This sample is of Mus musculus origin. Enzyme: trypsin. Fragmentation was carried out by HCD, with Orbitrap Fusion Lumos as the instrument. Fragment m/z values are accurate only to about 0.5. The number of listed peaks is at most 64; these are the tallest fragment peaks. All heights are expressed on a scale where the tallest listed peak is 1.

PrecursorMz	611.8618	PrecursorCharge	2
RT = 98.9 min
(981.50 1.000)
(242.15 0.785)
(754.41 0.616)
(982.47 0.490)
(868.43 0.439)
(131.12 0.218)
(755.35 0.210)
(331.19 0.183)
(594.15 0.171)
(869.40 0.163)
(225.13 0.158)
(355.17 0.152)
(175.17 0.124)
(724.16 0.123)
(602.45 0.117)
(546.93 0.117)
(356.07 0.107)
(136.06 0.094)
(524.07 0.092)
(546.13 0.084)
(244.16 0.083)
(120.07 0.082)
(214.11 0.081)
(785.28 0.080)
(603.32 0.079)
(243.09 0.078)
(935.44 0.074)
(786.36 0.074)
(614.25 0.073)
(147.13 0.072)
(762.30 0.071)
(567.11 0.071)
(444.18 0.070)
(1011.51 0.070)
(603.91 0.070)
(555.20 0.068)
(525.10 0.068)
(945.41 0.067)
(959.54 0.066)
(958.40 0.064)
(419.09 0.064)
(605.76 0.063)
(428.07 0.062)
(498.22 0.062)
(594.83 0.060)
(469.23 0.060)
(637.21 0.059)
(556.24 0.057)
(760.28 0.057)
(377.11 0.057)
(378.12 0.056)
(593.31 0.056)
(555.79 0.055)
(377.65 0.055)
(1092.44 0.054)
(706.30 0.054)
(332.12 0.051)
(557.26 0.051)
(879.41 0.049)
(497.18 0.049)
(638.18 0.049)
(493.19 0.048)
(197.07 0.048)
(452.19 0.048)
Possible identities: {"LQLNPNVLSPK": 0.99}
PTMs: none | Precursor mass error: +0.8 ppm | Protein match: steroid 11beta-monooxygenase (Cyp11b1, Q3TG86) | Location: 144-154 | Observed mass: 1221.709 Da | Stretches of unproven order: L1-Q2, P5-V7
Fragment assignments: 981.50 is y9 | 242.15 is b2 | 754.41 is y7 | 982.47 is y9 M+1 | 868.43 is y8 | 755.35 is y7 M+1 | 331.19 is y3 | 869.40 is y8 M+1 | 225.13 is b2-17 | 355.17 is b3 | 244.16 is y2 | 214.11 is a2 | 147.13 is y1 | 762.30 is b7-17 | 444.18 is y4 | 469.23 is b4 | 377.65 is y7^2 | 452.19 is b4-17